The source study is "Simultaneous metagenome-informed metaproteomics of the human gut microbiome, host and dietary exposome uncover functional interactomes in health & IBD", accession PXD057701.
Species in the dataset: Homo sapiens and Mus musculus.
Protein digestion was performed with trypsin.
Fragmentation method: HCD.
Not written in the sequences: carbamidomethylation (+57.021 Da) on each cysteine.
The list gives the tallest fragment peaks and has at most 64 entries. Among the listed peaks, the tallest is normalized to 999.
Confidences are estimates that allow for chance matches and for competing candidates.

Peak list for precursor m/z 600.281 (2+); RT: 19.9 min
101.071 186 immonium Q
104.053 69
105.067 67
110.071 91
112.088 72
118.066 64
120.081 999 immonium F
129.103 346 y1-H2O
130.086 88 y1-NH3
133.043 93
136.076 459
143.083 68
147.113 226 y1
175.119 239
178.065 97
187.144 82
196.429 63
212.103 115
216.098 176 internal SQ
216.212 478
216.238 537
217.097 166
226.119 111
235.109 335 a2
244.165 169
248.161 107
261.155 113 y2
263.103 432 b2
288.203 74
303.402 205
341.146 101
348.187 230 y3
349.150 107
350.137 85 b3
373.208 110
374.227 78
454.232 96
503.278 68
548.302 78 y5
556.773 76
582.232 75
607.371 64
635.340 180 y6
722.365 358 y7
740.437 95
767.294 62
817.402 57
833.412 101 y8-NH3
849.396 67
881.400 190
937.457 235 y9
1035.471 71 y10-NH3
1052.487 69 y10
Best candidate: FDSQSSSISNK
Probability correct: 0.99
Modifications: none | Formula: C49H78N14O21 | Bonds covered: 9 of 10 | Protein match: Aminopeptidase N (Anpep, P97449) | Location: 368-378 | Taxon: Mus musculus | Measured neutral mass: 1198.547 Da | Specificity: one end was not made by the enzyme